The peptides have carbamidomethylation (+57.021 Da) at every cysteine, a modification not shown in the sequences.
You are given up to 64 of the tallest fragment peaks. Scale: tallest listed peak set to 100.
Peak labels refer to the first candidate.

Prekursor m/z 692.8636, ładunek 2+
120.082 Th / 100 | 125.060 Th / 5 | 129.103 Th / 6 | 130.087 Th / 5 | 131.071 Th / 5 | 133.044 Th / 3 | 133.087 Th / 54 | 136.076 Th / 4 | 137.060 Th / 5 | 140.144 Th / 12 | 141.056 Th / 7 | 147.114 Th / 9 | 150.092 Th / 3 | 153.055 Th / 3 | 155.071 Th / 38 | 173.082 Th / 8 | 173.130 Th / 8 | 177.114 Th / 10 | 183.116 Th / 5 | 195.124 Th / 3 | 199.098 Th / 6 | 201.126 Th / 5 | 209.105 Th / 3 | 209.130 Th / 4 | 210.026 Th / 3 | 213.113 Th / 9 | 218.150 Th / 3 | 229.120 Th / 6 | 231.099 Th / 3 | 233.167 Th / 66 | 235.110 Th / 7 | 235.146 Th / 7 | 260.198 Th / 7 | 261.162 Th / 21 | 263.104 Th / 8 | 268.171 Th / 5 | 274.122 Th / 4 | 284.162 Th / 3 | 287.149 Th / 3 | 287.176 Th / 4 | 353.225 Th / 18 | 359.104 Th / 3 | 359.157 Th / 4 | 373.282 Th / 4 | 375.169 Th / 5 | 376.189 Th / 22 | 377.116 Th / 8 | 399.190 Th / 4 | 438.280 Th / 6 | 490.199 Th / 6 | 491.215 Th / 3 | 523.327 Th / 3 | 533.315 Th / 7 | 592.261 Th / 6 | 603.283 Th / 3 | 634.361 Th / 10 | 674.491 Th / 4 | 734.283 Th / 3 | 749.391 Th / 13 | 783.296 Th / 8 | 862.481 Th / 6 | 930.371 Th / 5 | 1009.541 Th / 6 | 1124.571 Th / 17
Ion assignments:
147.114,y1
260.198,y2
373.282,y3
533.315,y4
634.361,y5
749.391,y6
862.481,y7
1009.541,y8
1124.571,y9
261.162,b2
376.189,b3
129.103,y1-H2O
130.087,y1-NH3
233.167,a2
201.126,internal-ID-CO
229.120,internal-ID
235.110,internal-DF-CO
263.104,internal-DF
274.122,internal-CL
359.104,internal-DTC-H2O
375.169,internal-TCL
377.116,internal-DTC
490.199,internal-IDTC
491.215,internal-DFID
120.082,F immonium
133.044,C(cam) immonium
Rank 1: FIDFIDTCLIK, probability 99%
PTMs: only the fixed ones | Elemental formula: C65H101N13O18S | Theoretical neutral mass: 1383.7108 Da | Precursor error: +1.3 ppm | Explained intensity: 56% | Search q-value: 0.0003 | Species: Homo sapiens | Measured neutral mass: 1383.713 Da

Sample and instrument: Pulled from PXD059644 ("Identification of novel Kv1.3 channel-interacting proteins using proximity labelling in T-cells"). Species sampled: Homo sapiens. Sample conditions: strain: Jurkat clone E6-1; material: cells; medium: RPMI-1640 with 10% FBS. Cleavage enzyme: trypsin. The data come from Q Exactive. Multiply charged fragments may be listed at their singly charged m/z, since the data were charge-deconvoluted.